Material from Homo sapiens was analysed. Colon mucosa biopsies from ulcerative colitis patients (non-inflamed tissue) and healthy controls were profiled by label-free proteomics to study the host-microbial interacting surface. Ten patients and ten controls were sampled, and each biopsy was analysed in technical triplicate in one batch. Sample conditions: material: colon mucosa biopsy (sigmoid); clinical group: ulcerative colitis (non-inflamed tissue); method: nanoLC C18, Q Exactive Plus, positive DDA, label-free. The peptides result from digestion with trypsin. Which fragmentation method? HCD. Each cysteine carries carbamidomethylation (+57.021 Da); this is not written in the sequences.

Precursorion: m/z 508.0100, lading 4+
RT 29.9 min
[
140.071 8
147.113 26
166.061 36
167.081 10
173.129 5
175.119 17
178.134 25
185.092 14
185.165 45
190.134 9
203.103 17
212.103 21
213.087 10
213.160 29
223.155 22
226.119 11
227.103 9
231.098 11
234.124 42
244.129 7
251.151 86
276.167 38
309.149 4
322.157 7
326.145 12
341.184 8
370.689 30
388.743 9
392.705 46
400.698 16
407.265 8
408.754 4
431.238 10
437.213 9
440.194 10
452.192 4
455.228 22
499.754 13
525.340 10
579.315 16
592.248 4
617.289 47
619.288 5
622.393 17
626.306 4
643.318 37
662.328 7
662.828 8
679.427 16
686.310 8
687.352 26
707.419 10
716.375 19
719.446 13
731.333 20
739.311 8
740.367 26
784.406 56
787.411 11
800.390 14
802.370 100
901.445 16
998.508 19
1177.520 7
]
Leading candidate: LHPDKNPNNPNAHGDFLK selected as M+1 (90%)
Share of listed intensity explained: 41%
Bond coverage: 8 of 17
Protein match: DnaJ homolog subfamily C member 10 (DNAJC10, Q8IXB1)
Measured neutral mass: 2028.011 Da (M+1 peak)
Residues whose order the peaks leave open: L1-H2, P3-N6, P7-N9, P10-N11, G14-D15, F16-L17
Peak annotations:
147.11: y1
223.16: a2
251.15: b2
326.15: NPN internal
341.18: PDK internal
392.71: b7-H2O^2
407.27: y3
455.23: PDKN internal
499.75: y9^2
579.32: y5
592.25: PNAHGD internal
662.33: y12^2
662.83: y12^2 M+1
687.35: b6-H2O
716.38: y6
784.41: b7-H2O
787.41: y7
802.37: b15-H2O^2
998.51: y9